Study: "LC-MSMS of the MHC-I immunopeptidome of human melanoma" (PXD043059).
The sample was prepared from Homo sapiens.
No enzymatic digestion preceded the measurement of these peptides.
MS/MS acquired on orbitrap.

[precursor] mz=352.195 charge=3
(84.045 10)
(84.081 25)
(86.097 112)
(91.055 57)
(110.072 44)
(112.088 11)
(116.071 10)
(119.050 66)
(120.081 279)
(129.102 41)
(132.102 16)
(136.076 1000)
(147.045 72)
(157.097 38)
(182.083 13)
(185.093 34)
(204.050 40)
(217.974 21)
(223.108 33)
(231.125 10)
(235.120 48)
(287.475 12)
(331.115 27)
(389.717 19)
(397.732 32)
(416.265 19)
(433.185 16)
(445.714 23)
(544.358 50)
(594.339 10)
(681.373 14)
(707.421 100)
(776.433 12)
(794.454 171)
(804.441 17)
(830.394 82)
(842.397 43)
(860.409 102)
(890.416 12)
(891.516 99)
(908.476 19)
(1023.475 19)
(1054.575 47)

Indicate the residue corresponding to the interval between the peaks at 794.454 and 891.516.
Gap of 97.062 observed, consistent with residue mass 97.053 for proline (P).

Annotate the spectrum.
y1 +L (132.10), y3 +RQ (416.27), y4 +K (544.36), y5 +Y (707.42), y6 +S (794.45), y6^2 (397.73), y7 +P (891.52), y6-18 (776.43), precursor (1054.58), internal PS-28 (157.10), internal PS (185.09), imm Q-17 (84.05), imm K-17 (84.08), imm L/I (86.10), imm R-17 (112.09), imm Y (136.08)

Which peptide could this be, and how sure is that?
YPSYKRQL
Posterior probability: 0.99

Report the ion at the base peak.
The peak at m/z 136.076 belongs to imm Y, i.e. the immonium ion of tyrosine.